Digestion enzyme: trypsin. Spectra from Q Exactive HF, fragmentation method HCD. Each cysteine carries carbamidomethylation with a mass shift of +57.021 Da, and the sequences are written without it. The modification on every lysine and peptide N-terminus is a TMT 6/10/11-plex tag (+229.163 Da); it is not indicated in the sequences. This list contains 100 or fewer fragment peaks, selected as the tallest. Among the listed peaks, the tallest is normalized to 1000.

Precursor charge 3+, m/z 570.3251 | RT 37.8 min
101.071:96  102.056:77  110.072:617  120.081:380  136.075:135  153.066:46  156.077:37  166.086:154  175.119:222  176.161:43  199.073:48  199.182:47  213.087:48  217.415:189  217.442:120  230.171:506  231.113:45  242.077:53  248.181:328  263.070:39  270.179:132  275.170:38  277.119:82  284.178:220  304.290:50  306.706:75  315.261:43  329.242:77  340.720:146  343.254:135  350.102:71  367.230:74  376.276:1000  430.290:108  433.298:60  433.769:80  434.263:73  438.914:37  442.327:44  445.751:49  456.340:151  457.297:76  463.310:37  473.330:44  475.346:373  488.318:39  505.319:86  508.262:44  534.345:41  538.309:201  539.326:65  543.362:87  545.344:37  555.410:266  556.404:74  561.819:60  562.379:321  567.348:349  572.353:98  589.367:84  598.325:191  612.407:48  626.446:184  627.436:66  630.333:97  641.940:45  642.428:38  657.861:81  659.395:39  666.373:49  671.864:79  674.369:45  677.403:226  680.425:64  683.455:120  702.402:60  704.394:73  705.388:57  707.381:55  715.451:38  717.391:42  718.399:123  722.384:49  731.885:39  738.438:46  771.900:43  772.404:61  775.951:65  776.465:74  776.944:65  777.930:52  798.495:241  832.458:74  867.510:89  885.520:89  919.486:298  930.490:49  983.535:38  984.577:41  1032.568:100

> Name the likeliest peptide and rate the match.
ILVAGDSM(+15.99)DSVK - secure, 99%

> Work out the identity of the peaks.
230.171,intact tag
315.261,a1
343.254,b1
350.102,int(DSM(+15.99))
376.276,y1
456.340,b2
475.346,y2
545.344,y3-NH3
555.410,b3
562.379,y3
626.446,b4
659.395,y4-H2O
677.403,y4
683.455,b5
798.495,b6
867.510,b7-H2O
885.520,b7
1032.568,b8

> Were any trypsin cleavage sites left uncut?
Missed cleavages: none.

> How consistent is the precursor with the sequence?
The error is +3.0 ppm, given a calculated m/z of 570.3234.

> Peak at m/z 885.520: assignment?
At m/z 885.520: b7, corresponding to the first 7 residues (ILVAGDS), charge 1+.